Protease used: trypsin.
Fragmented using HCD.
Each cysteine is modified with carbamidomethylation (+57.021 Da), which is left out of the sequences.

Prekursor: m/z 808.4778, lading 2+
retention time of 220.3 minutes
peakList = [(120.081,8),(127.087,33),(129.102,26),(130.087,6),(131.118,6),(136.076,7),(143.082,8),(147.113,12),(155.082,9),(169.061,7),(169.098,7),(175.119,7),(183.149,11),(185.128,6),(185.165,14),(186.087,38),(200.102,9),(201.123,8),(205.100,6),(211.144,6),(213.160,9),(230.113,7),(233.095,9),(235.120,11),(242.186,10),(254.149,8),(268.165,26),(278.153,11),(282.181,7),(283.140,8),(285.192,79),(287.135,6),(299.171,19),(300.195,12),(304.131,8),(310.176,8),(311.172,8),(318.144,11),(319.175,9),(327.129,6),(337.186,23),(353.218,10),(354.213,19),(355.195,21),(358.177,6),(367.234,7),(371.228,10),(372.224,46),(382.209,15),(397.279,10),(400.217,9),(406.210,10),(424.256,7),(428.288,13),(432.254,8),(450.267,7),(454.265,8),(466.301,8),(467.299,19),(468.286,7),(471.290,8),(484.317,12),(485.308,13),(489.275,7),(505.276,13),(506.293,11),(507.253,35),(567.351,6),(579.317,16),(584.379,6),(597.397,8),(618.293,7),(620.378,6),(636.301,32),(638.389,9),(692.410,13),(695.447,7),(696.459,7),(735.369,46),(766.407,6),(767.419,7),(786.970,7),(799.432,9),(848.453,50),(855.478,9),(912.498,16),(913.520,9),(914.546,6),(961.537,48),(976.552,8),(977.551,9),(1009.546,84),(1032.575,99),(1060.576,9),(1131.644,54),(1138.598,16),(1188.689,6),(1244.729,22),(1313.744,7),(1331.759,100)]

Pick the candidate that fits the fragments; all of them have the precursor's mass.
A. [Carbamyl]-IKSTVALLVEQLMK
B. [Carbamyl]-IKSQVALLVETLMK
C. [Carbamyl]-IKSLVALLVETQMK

Answer: C
Series b and y, matched ions: 6 for A, 6 for B and 15 for C.

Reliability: probable, 90%
Next best: IK[Carbamyl]SLVALLVETQMK, outside chance, 10%
Peaks accounted for, assuming the first: {"a1": 129.102, "y1-NH3": 130.087, "y1": 147.113, "internal AL": 185.128, "internal LV-CO": 185.165, "internal SL": 201.123, "internal LV": 213.160, "internal TQ": 230.113, "b2-NH3": 268.165, "y2": 278.153, "b2": 285.192, "b3-H2O": 354.213, "b3-NH3": 355.195, "internal SLVA": 371.228, "b3": 372.224, "internal LVAL": 397.279, "y3": 406.210, "internal KSLV": 428.288, "b4-H2O": 467.299, "b4-NH3": 468.286, "b4": 485.308, "b5-NH3": 567.351, "b5": 584.379, "y5-H2O": 618.293, "y5": 636.301, "b6-NH3": 638.389, "y6": 735.369, "y7": 848.453, "y8": 961.537, "y9": 1032.575, "y10": 1131.644, "y11": 1244.729, "y12-H2O": 1313.744, "y12": 1331.759}